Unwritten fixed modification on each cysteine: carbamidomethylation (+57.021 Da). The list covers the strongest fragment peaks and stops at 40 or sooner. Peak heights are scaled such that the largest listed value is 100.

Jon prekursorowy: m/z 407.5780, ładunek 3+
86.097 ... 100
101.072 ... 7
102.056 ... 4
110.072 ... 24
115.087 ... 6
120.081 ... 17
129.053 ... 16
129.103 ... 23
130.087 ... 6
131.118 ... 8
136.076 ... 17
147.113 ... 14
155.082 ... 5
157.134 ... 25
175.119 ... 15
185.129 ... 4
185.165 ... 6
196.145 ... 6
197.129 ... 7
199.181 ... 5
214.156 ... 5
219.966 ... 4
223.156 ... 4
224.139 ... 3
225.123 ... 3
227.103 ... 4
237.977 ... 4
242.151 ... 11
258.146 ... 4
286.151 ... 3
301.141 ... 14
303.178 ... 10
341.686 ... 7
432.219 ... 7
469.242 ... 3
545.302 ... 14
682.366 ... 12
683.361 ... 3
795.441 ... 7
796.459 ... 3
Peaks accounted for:
175.119,y1
303.178,y2
432.219,y3
545.302,y4
682.366,y5
341.686,y5²⁺
795.441,y6
185.129,b2
286.151,y2-NH3
157.134,a2
214.156,int LQ-CO
242.151,int LQ
86.097,immonium L/I
101.072,immonium Q
102.056,immonium E
110.072,immonium H
Suggested sequence: ALLQLHLEQR
Match probability: 99%
Mods: none
Monoisotopic mass: 1219.7037 Da
Precursor error: +6.9 ppm
Share of listed intensity explained: 58%
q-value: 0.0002
Protein: Tumor suppressor candidate gene 1 protein (TUSC1, Q2TAM9)
Position in protein: 168-177
Protein's organism: Homo sapiens
Order not fixed by the main ion series: A1-L2, L3-Q4

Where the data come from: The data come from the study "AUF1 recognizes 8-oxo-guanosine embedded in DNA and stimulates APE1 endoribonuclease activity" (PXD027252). Species of origin: Homo sapiens. Peptides were produced with trypsin as the protease. Precursors were fragmented using HCD; instrument: Q Exactive.